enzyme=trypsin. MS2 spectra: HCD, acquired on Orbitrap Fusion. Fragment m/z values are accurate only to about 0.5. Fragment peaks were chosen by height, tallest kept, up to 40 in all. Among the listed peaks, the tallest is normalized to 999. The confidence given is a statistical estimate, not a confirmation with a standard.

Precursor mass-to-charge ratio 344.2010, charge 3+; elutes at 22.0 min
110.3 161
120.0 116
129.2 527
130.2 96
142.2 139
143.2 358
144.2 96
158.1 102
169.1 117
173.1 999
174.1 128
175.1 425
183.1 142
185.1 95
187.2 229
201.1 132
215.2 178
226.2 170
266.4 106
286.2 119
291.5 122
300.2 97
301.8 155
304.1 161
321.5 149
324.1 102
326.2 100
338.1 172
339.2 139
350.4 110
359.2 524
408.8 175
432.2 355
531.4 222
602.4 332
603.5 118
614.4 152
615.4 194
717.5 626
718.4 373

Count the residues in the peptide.
The peptide is 9 residues long.

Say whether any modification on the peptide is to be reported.
Nope.

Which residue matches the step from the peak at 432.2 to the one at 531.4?
That is a gap of 99.2, so it matches valine (V) (residue mass 99.1).

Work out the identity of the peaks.
mz,ion
175.1,y1 +R
304.1,y2 +E
432.2,y3 +K
531.4,y4 +V
266.4,y4++
602.4,y5 +A
301.8,y5++
717.5,y6 +D
359.2,y6++
408.8,y7++ +V
300.2,b6++
187.2,a2
215.2,b2 or b4++
286.2,a3 or y2-H2O
603.5,y5 iso1
718.4,y6 iso1

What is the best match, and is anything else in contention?
LTVDAVKER (99%)

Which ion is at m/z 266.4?
m/z 266.4 corresponds to y4++, i.e. the last 4 residues (VKER), charge 2+.

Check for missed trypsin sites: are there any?
The sequence shows 1: after K7.